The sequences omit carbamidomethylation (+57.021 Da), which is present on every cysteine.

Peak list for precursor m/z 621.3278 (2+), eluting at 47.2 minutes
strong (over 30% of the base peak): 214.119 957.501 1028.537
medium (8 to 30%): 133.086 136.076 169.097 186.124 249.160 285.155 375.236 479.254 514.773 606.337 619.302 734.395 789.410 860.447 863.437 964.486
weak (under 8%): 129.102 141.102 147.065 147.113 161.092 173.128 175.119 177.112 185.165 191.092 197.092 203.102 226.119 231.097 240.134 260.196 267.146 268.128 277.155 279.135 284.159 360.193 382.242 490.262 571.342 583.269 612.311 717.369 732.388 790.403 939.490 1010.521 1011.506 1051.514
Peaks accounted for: y1 (175.119), y3 (375.236), y4 (490.262), y5 (619.302), y6 (732.388), y7 (789.410), y8 (860.447), y9 (957.501), y9++ (479.254), y10 (1028.537), y10++ (514.773), b2 (214.119), b3 (285.155), y9-H2O (939.490), y10-H2O (1010.521), y10-NH3 (1011.506), b2-NH3 (197.092), b3-H2O (267.146), b3-NH3 (268.128), a2 (186.124), internal AP-CO (141.102), internal AP (169.097), internal PAG (226.119), internal APA (240.134), internal PAGLED (583.269)
Putative peptide: NVAPAGLEDSLR (firm, 99%)
Modifications: none | Chemical formula: C52H88N16O19 | Monoisotopic mass: 1240.6412 Da | Error: -0.1 ppm | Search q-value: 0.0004 | Neutral mass: 1240.641 Da

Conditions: Peptides were produced with trypsin as the protease. MS/MS on Q Exactive, fragmentation by HCD.